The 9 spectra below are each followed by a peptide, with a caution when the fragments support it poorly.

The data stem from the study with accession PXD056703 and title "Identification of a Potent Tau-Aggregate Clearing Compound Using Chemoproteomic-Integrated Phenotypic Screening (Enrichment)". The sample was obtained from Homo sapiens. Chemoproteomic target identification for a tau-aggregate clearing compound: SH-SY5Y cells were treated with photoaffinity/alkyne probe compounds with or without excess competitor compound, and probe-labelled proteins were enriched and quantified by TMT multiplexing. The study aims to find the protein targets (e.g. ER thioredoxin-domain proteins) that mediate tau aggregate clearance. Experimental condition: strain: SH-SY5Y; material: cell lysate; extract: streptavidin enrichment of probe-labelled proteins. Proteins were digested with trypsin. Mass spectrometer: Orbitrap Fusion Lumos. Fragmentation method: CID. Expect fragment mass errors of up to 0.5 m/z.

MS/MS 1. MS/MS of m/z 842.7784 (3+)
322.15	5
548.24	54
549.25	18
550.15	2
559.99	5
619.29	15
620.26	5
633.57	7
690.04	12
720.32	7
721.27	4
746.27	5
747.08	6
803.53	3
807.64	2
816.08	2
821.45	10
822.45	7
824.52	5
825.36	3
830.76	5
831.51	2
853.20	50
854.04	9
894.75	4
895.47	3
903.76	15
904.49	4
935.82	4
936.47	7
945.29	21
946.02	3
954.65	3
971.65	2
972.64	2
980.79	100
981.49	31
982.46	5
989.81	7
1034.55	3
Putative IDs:
1. (+229.16)-GDVDILM(+15.99)EFLLNVTTAPEFR picked at isotope +1, 0.90
Taxon: Homo sapiens
Peak identities: {"322.15": "y2 +FR", "548.24": "y4 +PE", "619.29": "y5 +A", "720.32": "y6 +T", "821.45": "y7 +T", "1034.55": "y9 +NV", "690.04": "b10^2+", "746.27": "b11^2+ +L", "853.20": "b13^2+ +NV", "903.76": "b14^2+ +T", "824.52": "b6-H2O", "945.29": "b15-H2O^2+", "980.79": "b16-H2O^2+", "549.25": "y4 M+1", "620.26": "y5 M+1", "721.27": "y6 M+1", "825.36": "b6-H2O M+1"}

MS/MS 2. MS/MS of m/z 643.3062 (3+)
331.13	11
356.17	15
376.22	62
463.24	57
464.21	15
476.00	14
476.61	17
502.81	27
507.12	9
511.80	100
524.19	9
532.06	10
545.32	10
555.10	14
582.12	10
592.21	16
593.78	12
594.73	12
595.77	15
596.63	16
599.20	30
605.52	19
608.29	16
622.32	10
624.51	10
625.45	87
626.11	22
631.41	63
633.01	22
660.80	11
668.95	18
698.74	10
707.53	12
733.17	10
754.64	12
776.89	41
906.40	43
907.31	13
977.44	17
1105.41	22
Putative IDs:
1. SNNSETSSVAQSGSESK(+229.16), 0.99
Peak identities: {"376.22": "y1 +K(+229.16)", "463.24": "y2 +S", "592.21": "y3 +E", "511.80": "y8^2+", "698.74": "y12^2+", "532.06": "b5", "633.01": "b6 +T", "906.40": "b9 +SSV", "977.44": "b10 +A", "1105.41": "b11 +Q", "596.63": "b12^2+ +S", "625.45": "b13^2+ +G", "668.95": "b14^2+ +S", "733.17": "b15^2+ +E", "776.89": "b16^2+ +S", "464.21": "y2 M+1", "907.31": "b9 M+1"}

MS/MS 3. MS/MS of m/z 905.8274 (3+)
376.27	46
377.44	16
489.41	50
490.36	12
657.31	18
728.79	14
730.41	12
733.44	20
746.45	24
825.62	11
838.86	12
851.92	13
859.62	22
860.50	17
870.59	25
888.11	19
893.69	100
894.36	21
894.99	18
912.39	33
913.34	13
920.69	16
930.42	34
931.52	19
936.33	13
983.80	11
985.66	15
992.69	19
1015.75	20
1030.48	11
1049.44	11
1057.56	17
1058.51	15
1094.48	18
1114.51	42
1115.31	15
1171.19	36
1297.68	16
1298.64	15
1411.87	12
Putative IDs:
1. EITAIESSVPC(+57.02)QLLESVLQELK(+229.16), 0.90
Taxon: Homo sapiens
Peak identities: {"376.27": "y1 +K(+229.16)", "489.41": "y2 +L", "746.45": "y4 +QE", "859.62": "y5 +L", "893.69": "y13^2+", "1030.48": "y16^2+ +SSV", "1094.48": "y17^2+ +E", "657.31": "b6", "930.42": "b9 +SSV", "985.66": "b18^2+", "1049.44": "b19^2+ +Q", "1114.51": "b20^2+ +E", "912.39": "b9-H2O", "870.59": "b16-H2O^2+", "377.44": "y1 M+1", "490.36": "y2 M+1", "913.34": "b9-H2O M+1", "931.52": "b9 M+1"}

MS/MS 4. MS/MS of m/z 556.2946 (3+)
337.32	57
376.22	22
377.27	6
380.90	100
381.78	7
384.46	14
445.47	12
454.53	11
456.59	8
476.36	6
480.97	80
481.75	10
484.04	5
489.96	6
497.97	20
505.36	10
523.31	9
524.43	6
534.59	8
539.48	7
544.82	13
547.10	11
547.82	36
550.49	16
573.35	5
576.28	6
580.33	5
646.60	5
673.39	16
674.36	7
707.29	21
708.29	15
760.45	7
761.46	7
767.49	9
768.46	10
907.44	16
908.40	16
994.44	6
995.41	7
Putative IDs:
1. LSC(+57.02)FAQTVSPAEK(+229.16), 0.99
Taxon: Homo sapiens
Peak identities: {"376.22": "y1 +K(+229.16)", "505.36": "y2 +E", "576.28": "y3 +A", "673.39": "y4 +P", "337.32": "y4^2+", "760.45": "y5 +S", "380.90": "y5^2+", "480.97": "y7^2+ +TV", "544.82": "y8^2+ +Q", "580.33": "y9^2+ +A", "707.29": "b6", "907.44": "b8 +TV", "454.53": "b8^2+", "994.44": "b9 +S", "497.97": "b9^2+", "768.46": "y12-H2O^2+", "445.47": "b8-H2O^2+", "550.49": "precursor-H2O^3+", "377.27": "y1 M+1", "674.36": "y4 M+1"}

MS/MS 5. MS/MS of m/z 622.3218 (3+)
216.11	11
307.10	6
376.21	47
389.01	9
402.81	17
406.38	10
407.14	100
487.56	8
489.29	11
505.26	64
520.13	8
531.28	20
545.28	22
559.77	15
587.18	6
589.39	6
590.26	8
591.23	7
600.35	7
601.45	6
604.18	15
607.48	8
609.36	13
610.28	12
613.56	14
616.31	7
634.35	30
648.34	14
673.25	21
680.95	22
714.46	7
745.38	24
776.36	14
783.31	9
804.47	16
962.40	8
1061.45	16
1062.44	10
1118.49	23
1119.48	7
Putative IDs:
1. IDQYQGADAVGLEEK(+229.16), 0.99
Taxon: Homo sapiens
Peak identities: {"376.21": "y1 +K(+229.16)", "505.26": "y2 +E", "634.35": "y3 +E", "804.47": "y5 +GL", "402.81": "y5^2+", "545.28": "y8^2+ +DAV", "609.36": "y10^2+ +GA", "673.25": "y11^2+ +Q", "520.13": "b4", "648.34": "b5 +Q", "776.36": "b7 +GA", "389.01": "b7^2+", "962.40": "b9 +DA", "1061.45": "b10 +V", "531.28": "b10^2+", "1118.49": "b11 +G", "559.77": "b11^2+", "680.95": "b13^2+ +LE", "745.38": "b14^2+ +E", "600.35": "y10-H2O^2+", "607.48": "b12-H2O^2+", "1062.44": "b10 M+1", "1119.48": "b11 M+1"}

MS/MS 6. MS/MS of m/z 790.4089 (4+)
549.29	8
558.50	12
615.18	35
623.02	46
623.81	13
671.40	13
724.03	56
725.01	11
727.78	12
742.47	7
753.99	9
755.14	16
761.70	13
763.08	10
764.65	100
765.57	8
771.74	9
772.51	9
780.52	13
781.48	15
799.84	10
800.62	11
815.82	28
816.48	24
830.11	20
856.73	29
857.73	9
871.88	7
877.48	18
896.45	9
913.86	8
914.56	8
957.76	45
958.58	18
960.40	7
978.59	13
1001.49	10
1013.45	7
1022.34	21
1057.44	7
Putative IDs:
1. (+229.16)-GSETGSETHESDLAPSDK(+229.16)EAPTPK(+229.16) picked at isotope +1, 0.99
Taxon: Homo sapiens
Peak identities: {"671.40": "y4", "742.47": "y5 +A", "615.18": "y7^2+ +K(+229.16)E", "764.65": "y10^2+ +PSD", "856.73": "y12^2+ +LA", "957.76": "y14^2+ +SD", "1022.34": "y15^2+ +E", "727.78": "y16^3+ +H", "877.48": "b7", "978.59": "b8 +T", "558.50": "b9^2+ +H", "623.02": "b10^2+ +E", "724.03": "b12^2+ +SD", "780.52": "b13^2+ +L", "815.82": "b14^2+ +A", "960.40": "b8-H2O"}

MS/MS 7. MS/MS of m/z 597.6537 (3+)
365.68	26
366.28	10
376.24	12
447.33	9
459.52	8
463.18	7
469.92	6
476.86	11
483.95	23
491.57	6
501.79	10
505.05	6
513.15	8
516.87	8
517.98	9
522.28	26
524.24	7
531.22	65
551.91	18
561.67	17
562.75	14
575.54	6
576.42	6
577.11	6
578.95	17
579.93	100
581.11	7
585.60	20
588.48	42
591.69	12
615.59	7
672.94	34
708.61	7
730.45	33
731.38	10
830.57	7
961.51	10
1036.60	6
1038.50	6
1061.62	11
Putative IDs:
1. K(+229.16)GAEGSAC(+57.02)APGEAK(+229.16), 0.85
2. (+229.16)-KGAEGSAC(+57.02)APGEAK(+229.16), 0.10
The site of the modification is ambiguous.
Taxon: Homo sapiens
Peak identities for the first candidate: {"376.24": "y1 +K(+229.16)", "447.33": "y2 +A", "576.42": "y3 +E", "730.45": "y5 +PG", "365.68": "y5^2+", "961.51": "y7 +C(+57.02)A", "516.87": "y8^2+ +A", "588.48": "y10^2+ +GS", "830.57": "b7", "1061.62": "b9 +C(+57.02)A", "531.22": "b9^2+", "579.93": "b10^2+ +P", "672.94": "b12^2+ +GE", "522.28": "b9-H2O^2+", "591.69": "precursor-H2O^3+", "731.38": "y5 M+1"}

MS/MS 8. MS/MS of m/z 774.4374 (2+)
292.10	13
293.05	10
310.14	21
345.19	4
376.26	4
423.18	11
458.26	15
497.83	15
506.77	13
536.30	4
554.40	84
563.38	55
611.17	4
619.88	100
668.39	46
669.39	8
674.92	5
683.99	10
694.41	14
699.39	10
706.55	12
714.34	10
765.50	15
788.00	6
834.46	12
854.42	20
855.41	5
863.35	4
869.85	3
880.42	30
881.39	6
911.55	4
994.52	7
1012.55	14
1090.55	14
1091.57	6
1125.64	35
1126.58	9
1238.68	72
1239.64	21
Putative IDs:
1. (+229.16)-DIPIWGTLIQY, 0.99
Taxon: Homo sapiens
Peak identities: {"310.14": "y2 +QY", "423.18": "y3 +I", "536.30": "y4 +L", "694.41": "y6 +GT", "880.42": "y7 +W", "1090.55": "y9 +PI", "345.19": "b1 +(+229.16)-D", "458.26": "b2 +I", "668.39": "b4 +PI", "854.42": "b5 +W", "911.55": "b6 +G", "1012.55": "b7 +T", "1125.64": "b8 +L", "1238.68": "b9 +I", "292.10": "y2-H2O", "863.35": "y7-NH3", "994.52": "b7-H2O", "765.50": "precursor-H2O^2+", "669.39": "b4 M+1", "855.41": "b5 M+1", "881.39": "y7 M+1", "1091.57": "y9 M+1", "1126.58": "b8 M+1", "1239.64": "b9 M+1"}

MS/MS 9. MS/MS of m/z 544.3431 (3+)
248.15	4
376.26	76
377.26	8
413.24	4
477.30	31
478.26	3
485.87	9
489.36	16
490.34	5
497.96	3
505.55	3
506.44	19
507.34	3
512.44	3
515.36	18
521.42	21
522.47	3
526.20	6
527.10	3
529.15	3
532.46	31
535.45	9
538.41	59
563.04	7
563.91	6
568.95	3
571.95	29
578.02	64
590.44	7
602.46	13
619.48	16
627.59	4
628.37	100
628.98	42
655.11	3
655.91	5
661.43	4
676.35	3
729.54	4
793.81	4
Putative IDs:
1. K(+229.16)QELLEALTK(+229.16), 0.55
Peak identities: {"376.26": "y1 +K(+229.16)", "477.30": "y2 +T", "590.44": "y3 +L", "661.43": "y4 +A", "485.87": "b6^2+", "521.42": "b7^2+ +A", "578.02": "b8^2+ +L", "628.37": "b9^2+ +T", "619.48": "b9-H2O^2+", "538.41": "precursor-H2O^3+", "377.26": "y1 M+1", "478.26": "y2 M+1"}